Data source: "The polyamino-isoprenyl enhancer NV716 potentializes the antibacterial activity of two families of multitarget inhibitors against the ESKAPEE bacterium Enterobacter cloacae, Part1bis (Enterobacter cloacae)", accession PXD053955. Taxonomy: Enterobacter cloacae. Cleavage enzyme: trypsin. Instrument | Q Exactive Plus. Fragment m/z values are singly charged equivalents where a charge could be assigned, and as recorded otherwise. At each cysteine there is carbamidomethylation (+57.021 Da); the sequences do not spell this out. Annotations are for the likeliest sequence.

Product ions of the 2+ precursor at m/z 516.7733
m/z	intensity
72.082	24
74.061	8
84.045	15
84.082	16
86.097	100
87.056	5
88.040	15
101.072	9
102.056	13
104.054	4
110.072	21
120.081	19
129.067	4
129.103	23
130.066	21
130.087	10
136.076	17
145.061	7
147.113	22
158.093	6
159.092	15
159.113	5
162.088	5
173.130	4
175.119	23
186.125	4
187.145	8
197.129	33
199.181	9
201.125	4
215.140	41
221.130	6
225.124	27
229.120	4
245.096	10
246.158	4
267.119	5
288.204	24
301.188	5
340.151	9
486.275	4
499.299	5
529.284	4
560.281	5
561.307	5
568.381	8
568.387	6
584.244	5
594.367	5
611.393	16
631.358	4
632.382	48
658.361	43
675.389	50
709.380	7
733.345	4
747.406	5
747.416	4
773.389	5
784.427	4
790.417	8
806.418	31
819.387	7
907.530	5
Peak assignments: 147.113 is y1, 675.389 is y5, 790.417 is y6, 129.103 is y1-H2O, 130.087 is y1-NH3, 301.188 is y2-NH3, 561.307 is y4-NH3, 658.361 is y5-NH3, 773.389 is y6-NH3, 225.124 is b2-H2O, 340.151 is b3-H2O, 584.244 is b5-H2O, 102.056 is a1, 215.140 is a2, 529.284 is PM[Oxidation]LK[Carbamyl] internal, 84.045 is imm(E-H2O), 84.082 is imm(K-NH3), 86.097 is imm(L/I), 88.040 is imm(D), 104.054 is imm(M)
Leading candidate: ELDPM[Oxidation]LK[Carbamyl]K (40%)